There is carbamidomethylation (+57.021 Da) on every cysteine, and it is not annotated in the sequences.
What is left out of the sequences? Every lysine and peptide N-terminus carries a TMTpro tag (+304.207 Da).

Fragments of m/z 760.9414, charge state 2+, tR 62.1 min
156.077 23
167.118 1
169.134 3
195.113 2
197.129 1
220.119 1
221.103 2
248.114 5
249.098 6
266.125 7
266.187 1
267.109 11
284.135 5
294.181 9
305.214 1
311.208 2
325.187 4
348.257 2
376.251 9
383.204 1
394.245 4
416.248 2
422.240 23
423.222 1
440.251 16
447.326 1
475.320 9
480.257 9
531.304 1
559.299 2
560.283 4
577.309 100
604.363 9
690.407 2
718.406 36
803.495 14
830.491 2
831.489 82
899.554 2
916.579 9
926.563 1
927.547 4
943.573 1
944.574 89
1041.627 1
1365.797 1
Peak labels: 156.077: y1, 284.135: y2, 383.204: y3, 480.257: y4, 577.309: y5, 376.251: b1, 475.320: b2, 604.363: b3, 718.406: b4, 831.489: b5, 944.574: b6, 1041.627: b7, 1365.797: b10, 266.125: y2-H2O, 267.109: y2-NH3, 560.283: y5-NH3, 926.563: b6-H2O, 927.547: b6-NH3, 348.257: a1, 447.326: a2, 690.407: a4, 803.495: a5, 916.579: a6, 167.118: int(PP-CO), 169.134: int(PV-CO), 195.113: int(PP), 197.129: int(PV), 294.181: int(PPV), 325.187: int(PVQ), 422.240: int(PPVQ), 305.214: tag ion
Proposed sequence: AVENLIPPVQH (very strong, 99%)
Modifications: only the fixed ones | Monoisotopic mass: 1519.8683 Da | Bond coverage: 10 of 10 | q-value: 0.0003 | Taxon: Mus musculus | Cleavage: one end was not made by the enzyme | Residues the ladder does not order: none

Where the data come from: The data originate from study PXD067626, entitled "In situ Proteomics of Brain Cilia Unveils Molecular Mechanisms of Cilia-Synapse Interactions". The sample comes from Mus musculus. Experimental condition: extract: streptavidin-enriched biotinylated proteins; fraction: fraction 5. Proteins were cut into peptides with trypsin. Ions fragmented via HCD.